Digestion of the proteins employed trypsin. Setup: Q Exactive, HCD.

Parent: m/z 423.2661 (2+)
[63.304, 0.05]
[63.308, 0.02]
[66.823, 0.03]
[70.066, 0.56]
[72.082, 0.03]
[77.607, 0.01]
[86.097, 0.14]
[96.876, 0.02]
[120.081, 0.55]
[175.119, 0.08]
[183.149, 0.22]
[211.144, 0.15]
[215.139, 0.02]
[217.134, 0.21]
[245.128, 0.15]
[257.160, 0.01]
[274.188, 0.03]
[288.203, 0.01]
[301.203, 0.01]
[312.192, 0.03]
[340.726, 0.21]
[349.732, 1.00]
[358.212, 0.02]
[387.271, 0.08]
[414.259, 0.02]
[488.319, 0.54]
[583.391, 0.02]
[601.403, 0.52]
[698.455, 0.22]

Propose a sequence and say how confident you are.
FPLTLVR 99%

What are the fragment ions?
70.07 P immonium; 72.08 V immonium; 86.10 L/I immonium; 120.08 F immonium; 175.12 y1; 183.15 int. PL-CO; 211.14 int. PL; 215.14 int. LT; 217.13 a2; 245.13 b2; 257.16 y2-NH3; 274.19 y2; 301.20 y5++; 312.19 int. PLT; 340.73 y6-H2O++; 349.73 y6++; 358.21 b3; 387.27 y3; 414.26 prec-H2O++; 488.32 y4; 583.39 y5-H2O; 601.40 y5; 698.46 y6

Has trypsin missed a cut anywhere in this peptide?
Missed cleavages: none.

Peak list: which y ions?
y1, y2, y3, y4, y5 and y6.